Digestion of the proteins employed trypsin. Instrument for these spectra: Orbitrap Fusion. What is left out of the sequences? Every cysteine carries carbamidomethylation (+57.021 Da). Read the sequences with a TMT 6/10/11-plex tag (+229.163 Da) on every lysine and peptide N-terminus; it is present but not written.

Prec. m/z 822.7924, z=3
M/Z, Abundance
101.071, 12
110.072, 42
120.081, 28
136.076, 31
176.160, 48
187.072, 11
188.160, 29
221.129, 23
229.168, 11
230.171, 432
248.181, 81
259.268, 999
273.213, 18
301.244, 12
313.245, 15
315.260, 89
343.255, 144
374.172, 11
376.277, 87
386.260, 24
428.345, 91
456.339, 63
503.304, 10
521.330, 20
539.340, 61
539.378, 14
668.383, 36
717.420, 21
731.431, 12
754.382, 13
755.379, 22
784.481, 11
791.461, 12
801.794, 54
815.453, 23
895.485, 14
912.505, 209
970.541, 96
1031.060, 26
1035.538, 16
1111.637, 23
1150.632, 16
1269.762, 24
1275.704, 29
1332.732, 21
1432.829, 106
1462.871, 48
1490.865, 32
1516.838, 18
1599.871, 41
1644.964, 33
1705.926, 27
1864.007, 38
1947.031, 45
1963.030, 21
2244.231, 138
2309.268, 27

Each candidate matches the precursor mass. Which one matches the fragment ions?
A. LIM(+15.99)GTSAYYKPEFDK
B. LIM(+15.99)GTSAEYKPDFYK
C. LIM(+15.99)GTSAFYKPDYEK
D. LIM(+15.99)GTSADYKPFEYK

D fits best. Tally of matched b and y ions: 5 for A, 6 for B, 6 for C and 11 for D.

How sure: secure
Interpreted peaks: {"imm. F": 120.081, "imm. Y": 136.076, "tag ion": 230.171, "a1": 315.260, "b1": 343.255, "internal PFE": 374.172, "y1": 376.277, "a2": 428.345, "b2": 456.339, "y2-H2O": 521.330, "y2": 539.340, "b3-CH4SO": 539.378, "y3": 668.383, "internal KPFE": 731.431, "b6-CH4SO": 784.481, "y4": 815.453, "y5-NH3": 895.485, "y5": 912.505, "b8-CH4SO": 970.541, "y6": 1269.762, "y7": 1432.829, "b10-CH4SO": 1490.865, "y10": 1705.926, "y12": 1864.007, "y13-CH4SO": 1947.031}